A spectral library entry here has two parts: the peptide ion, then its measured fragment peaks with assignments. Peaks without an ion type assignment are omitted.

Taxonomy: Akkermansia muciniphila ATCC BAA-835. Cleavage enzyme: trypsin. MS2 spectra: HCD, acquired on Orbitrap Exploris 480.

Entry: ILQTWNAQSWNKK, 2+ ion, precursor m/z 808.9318
1262.628|999 "y10";
975.501|823 "y8";
1161.580|746 "y9";
199.180|645 "a2";
687.336|614 "y11-NH3++";
101.071|450 "imm Q";
752.390|423 "y12++";
861.459|422 "y7";
695.847|410 "y11++";
129.102|398 "y1-H2O";
662.363|391 "y5";
686.842|390 "y11-H2O++";
227.175|365 "b2";
355.235|330 "b3";
1390.689|323 "y11";
799.921|271 "p-H2O++";
790.421|252 "y6";
242.150|215 "internal LQ";
1373.661|207 "y11-NH3";
389.250|189 "y3";
147.113|173 "y1";
1245.602|172 "y10-NH3";
575.330|169 "y4";
456.282|162 "b4"
Certainty: 0.99

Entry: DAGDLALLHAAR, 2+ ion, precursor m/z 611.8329
751.461|999 "y7";
680.421|785 "y6";
567.337|706 "y5";
454.253|593 "y4";
359.120|559 "b4";
159.077|491 "a2";
187.071|443 "b2";
110.071|349 "imm H";
175.119|341 "y1";
1036.589|326 "y10";
244.093|241 "b3";
979.562|223 "y9";
543.236|207 "b6"
Certainty: 0.99